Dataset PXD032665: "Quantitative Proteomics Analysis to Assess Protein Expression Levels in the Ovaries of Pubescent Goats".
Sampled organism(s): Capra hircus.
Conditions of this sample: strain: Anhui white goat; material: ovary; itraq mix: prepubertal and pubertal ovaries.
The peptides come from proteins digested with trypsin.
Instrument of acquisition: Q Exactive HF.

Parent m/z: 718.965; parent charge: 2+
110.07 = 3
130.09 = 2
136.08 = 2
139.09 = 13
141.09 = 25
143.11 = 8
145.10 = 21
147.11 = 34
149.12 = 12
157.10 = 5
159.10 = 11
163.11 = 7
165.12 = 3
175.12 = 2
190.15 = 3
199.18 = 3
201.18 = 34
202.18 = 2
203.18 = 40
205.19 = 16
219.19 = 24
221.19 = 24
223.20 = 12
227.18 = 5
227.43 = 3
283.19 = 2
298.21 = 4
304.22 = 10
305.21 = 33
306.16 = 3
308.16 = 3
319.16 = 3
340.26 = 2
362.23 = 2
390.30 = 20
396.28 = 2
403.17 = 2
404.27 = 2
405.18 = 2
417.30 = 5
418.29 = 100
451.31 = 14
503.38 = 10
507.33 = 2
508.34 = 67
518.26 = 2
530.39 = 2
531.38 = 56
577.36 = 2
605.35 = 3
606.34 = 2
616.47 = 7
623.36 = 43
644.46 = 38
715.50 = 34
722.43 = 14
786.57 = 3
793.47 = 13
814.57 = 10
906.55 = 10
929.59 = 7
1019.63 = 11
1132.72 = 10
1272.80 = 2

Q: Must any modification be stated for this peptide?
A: The answer is yes: an iTRAQ 8-plex tag on the N-terminus, deamidation on N6 and an iTRAQ 8-plex tag on K8.

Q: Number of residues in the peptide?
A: Number of residues: 8.

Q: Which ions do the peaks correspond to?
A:
ion	m/z
y1	451.31
y2	508.34
y3	623.36
y4	722.43
y5	793.47
y6	906.55
y7	1019.63
b1	418.29
b2	531.38
b3	644.46
b4	715.50
b5	814.57
b6	929.59
y3-H2O	605.35
y3-NH3	606.34
a1	390.30
a2	503.38
a3	616.47
a5	786.57
int LL-CO	199.18
int LL	227.18
int LLA	298.21
tag ion	305.21

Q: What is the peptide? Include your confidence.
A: (+304.21)-ILLAVN(+0.98)GK(+304.21) [0.99]

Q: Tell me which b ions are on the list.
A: b1, b2, b3, b4, b5 and b6.

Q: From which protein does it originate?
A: Membrane-associated progesterone receptor component 1 (PGRMC2, A0A452FP89), residues 143 to 150 (not unique: other genes encoding it, 1).

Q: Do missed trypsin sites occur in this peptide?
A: There are none.